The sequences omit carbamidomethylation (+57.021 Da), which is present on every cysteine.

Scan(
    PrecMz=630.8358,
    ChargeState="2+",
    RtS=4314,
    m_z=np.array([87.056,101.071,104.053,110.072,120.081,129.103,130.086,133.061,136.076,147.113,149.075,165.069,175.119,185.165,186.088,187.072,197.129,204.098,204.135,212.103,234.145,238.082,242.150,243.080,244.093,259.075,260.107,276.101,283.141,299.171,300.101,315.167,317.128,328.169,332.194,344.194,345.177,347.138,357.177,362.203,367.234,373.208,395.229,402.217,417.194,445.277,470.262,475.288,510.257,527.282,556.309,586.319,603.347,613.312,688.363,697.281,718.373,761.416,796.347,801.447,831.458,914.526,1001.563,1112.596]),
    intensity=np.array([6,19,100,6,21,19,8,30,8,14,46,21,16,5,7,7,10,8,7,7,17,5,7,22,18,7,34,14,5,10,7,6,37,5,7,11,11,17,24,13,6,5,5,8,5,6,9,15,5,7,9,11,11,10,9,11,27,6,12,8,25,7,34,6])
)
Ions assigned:
y1+ 147.113
y2+ 234.145
y3+ 362.203
y4+ 475.288
y5+ 603.347
y6+ 718.373
y7+ 831.458
y9+ 1001.563
b2+ 260.107
b3+ 317.128
y1-H2O+ 129.103
y1-NH3+ 130.086
y3-H2O+ 344.194
y3-NH3+ 345.177
y5-NH3+ 586.319
y10-NH3+ 1112.596
y10-H2O++ 556.309
b2-NH3+ 243.080
b3-NH3+ 300.101
int. QG 186.088
int. QL 242.150
int. DQ 244.093
int. QGL 299.171
int. IDQ 357.177
int. LIDQ 470.262
immonium Q 101.071
immonium M 104.053
Potential peptides:
1. MQGLIDQLQSK (almost certain, 99%)
Modified residues: none | Theoretical neutral mass: 1259.6544 Da | Matched intensity: 59% | Cleavages seen: 9 of 10 | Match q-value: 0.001 | Measured neutral mass: 1259.657 Da

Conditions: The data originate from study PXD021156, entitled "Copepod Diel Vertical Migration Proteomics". The study examines how daily physiological rhythms and diel vertical migration affect the metabolism of the subtropical copepod Pleuromamma xiphias. Individual copepods were collected in plankton tows at different times of day, representing different phases of migration, and were analysed by label-free proteomics with repeat injections. Sample details: organism: Pleuromamma xiphias; material: whole body (single copepod); setting: open ocean, subtropical Atlantic, plankton tow. The protein sample was treated with trypsin for digestion. The mass spectrometer used was Q Exactive, with HCD as the fragmentation method.